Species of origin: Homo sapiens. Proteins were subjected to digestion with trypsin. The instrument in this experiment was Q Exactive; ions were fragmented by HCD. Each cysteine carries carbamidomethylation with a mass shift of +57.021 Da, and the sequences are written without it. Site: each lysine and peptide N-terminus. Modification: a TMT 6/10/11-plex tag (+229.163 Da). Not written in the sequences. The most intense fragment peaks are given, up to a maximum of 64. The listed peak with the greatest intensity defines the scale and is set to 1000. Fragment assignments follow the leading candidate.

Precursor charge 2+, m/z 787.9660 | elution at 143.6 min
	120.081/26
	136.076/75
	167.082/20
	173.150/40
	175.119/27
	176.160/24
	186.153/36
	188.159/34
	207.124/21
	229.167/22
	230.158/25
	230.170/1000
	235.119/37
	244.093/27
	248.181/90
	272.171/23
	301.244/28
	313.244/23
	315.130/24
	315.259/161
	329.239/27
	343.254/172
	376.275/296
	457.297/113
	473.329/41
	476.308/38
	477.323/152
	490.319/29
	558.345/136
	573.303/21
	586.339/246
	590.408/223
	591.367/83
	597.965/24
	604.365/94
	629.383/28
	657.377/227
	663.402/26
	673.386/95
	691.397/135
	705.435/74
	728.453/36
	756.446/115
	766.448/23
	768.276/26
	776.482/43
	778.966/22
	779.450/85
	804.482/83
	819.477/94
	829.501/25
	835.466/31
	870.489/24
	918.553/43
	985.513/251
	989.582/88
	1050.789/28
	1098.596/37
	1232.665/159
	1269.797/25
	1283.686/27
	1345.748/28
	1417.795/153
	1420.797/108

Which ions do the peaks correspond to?
intact tag 230.170
int NE 244.093
int NEA 315.130
a1 315.259
b1 343.254
y1 376.275
b2 457.297
y2 477.323
a3 558.345
b3 586.339
y3 590.408
a4 629.383
b4 657.377
y4 705.435
a5 728.453
b5 756.446
parent-17^2+ 779.450
y5 819.477
b6 870.489
y6 918.553
b7 985.513
y7 989.582
b8 1098.596
y9 1232.665

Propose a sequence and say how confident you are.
{"INEAVNDLTK": "90%"}

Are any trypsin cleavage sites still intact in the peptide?
The peptide contains none.

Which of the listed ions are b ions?
b1, b2, b3, b4, b5, b6, b7 and b8.

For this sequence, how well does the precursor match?
With a calculated m/z of 787.9613, the error comes to +5.9 ppm.

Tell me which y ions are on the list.
y1, y2, y3, y4, y5, y6, y7 and y9.